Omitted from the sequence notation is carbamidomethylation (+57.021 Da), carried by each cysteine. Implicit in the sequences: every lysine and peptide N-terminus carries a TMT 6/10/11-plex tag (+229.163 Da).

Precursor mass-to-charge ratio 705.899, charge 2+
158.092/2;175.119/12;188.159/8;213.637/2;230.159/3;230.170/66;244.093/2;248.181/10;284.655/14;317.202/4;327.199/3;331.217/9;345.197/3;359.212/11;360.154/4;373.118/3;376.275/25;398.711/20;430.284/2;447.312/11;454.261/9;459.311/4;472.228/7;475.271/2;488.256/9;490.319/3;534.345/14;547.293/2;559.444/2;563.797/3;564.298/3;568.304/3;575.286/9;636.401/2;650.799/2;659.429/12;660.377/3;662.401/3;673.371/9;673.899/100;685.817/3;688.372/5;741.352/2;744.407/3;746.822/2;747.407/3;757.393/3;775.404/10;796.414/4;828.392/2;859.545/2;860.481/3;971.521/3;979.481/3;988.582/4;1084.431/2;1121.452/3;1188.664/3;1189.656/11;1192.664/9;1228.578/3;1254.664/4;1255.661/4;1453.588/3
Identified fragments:
- 230.170: tag ion
- 331.217: a1
- 359.212: b1
- 376.275: y1
- 459.311: y2-64
- 488.256: b2
- 547.293: a3
- 575.286: b3
- 636.401: y3
- 659.429: y4-64
- 660.377: a4
- 673.899: parent-64^2
- 688.372: b4
- 747.407: a5
- 757.393: b5-18
- 775.404: b5
- 859.545: y6-64
- 971.521: b7-64
- 988.582: y7-64
Call: EESISLM[+15.9949]K
Estimated confidence: confident, 98%
Modifications: oxidation on M7
Molecular formula: C55[13C]8H109N11[15N]2O20S
Calculated monoisotopic mass: 1409.7842 Da
Intensity explained: 55%
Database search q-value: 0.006
From protein: Structural maintenance of chromosomes protein 3 (SMC3, Q9UQE7)
Location: 173-180
Precursor neutral mass: 1409.783 Da

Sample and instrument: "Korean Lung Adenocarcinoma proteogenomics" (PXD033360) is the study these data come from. The biological source of the sample is Homo sapiens. Conditions of this sample: material: lung tissue; clinical group: never-smoker lung adenocarcinoma without EGFR or ALK alteration; extract: tryptic peptides, high-pH reversed-phase fraction, global proteome; fraction: 13. The enzyme used for digestion was trypsin. MS2 spectra: HCD, acquired on Q Exactive.